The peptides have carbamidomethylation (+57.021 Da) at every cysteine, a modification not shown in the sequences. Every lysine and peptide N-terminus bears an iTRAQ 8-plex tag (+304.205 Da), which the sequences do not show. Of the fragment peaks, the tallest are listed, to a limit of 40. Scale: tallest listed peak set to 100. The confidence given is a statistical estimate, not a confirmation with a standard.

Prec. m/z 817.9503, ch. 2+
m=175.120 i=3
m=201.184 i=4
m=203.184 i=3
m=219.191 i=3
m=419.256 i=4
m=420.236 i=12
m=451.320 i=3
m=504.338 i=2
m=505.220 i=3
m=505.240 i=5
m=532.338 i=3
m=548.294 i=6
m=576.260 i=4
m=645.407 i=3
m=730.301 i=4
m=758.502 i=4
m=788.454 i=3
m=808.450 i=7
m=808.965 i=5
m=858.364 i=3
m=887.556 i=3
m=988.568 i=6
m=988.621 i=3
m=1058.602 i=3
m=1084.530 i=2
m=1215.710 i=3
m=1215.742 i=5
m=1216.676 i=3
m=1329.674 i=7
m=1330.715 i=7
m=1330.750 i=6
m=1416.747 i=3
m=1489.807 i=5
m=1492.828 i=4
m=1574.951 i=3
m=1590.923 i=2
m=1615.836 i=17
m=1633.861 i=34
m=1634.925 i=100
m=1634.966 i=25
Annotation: y1 175.120, y7 788.454, y9 988.568, y11 1215.710, b1 420.236, b2 548.294, prec-H2O²⁺ 808.965, prec 1634.925
Sequence: DQVTVTQVTIAR [strong]
Chemical formula: C63[13C]7H123N20[15N]O23 | Theoretical neutral mass: 1633.9306 Da | Mass error: -27.2 ppm | Cleavages seen: 5 of 11 | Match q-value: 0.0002 | Protein: Prefoldin subunit 3 (Ahy_B01g055507, A0A445AWC4) | Position in protein: 159-170 | Organism: Arachis hypogaea

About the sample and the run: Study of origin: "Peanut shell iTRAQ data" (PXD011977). Sample source (organism): Arachis hypogaea. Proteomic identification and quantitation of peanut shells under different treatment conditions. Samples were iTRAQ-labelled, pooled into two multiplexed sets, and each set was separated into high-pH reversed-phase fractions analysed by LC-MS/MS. The sample: run type: fraction series; material: shell; extract: high-pH reversed-phase peptide fraction; itraq channels: mixed treatment conditions. Proteolytic enzyme: trypsin. Mass spectrometer used: TripleTOF 5600.